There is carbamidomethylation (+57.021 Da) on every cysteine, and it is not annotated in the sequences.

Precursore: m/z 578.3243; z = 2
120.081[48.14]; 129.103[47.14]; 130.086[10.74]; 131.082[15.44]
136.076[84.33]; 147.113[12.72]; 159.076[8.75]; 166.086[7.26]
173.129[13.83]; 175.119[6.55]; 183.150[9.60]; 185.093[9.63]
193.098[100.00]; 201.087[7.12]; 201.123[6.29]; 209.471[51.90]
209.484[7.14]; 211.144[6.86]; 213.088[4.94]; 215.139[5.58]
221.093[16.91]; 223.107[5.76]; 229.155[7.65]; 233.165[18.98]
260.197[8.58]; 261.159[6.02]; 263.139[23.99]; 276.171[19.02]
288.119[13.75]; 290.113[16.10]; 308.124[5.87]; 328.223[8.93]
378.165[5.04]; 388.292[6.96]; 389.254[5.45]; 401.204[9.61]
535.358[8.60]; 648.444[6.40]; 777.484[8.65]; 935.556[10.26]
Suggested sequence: GYSAEIFKLK - almost certain
Mods: none; Elemental formula: C55H86N12O15; Precursor mass error: +0.4 ppm; Matched intensity: 73%; Bond coverage: 8 of 9; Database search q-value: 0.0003; Measured neutral mass: 1154.634 Da
Peak annotations:
147.113: y1
260.197: y2
388.292: y3
535.358: y4
648.444: y5
777.484: y6
935.556: y8
221.093: b2
308.124: b3
129.103: y1-H2O
130.086: y1-NH3
290.113: b3-H2O
193.098: a2
131.082: SA-CO internal
159.076: SA internal
201.087: AE internal
233.165: IF-CO internal
261.159: IF internal
276.171: FK internal
288.119: SAE internal
389.254: IFK internal
401.204: SAEI internal
120.081: F immonium
136.076: Y immonium

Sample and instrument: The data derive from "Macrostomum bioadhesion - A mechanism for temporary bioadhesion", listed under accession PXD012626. Sampled organism(s): Macrostomum lignano. Experimental condition: strain: DV1. Proteolysis: trypsin. Fragmentation was carried out by HCD, with Q Exactive as the instrument.